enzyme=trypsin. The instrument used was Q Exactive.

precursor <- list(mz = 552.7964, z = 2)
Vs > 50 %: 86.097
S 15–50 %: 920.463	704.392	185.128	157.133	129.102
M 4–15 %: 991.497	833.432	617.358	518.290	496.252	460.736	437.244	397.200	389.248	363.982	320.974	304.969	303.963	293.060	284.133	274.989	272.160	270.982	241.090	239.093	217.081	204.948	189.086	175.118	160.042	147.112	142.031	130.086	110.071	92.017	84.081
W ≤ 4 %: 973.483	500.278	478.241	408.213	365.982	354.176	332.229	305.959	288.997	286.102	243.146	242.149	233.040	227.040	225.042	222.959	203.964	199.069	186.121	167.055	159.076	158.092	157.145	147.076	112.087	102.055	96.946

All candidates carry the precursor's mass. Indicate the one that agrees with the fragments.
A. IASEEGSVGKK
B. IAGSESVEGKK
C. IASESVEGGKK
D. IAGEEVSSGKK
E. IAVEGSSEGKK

The peptide is IASESVEGGKK (C).

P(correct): 0.99
Interpreted peaks: [(147.112, "y1"), (332.229, "y3"), (389.248, "y4"), (518.290, "y5"), (617.358, "y6"), (704.392, "y7"), (833.432, "y8"), (920.463, "y9"), (460.736, "y9++"), (991.497, "y10"), (496.252, "y10++"), (185.128, "b2"), (272.160, "b3"), (129.102, "y1-H2O"), (130.086, "y1-NH3"), (500.278, "y5-H2O"), (408.213, "y8-H2O++"), (973.483, "y10-H2O"), (157.133, "a2"), (159.076, "int AS"), (186.121, "int GK"), (189.086, "int SE-CO"), (199.069, "int SE-H2O"), (217.081, "int SE"), (243.146, "int GGK"), (84.081, "imm. K-NH3"), (86.097, "imm. L/I"), (102.055, "imm. E")]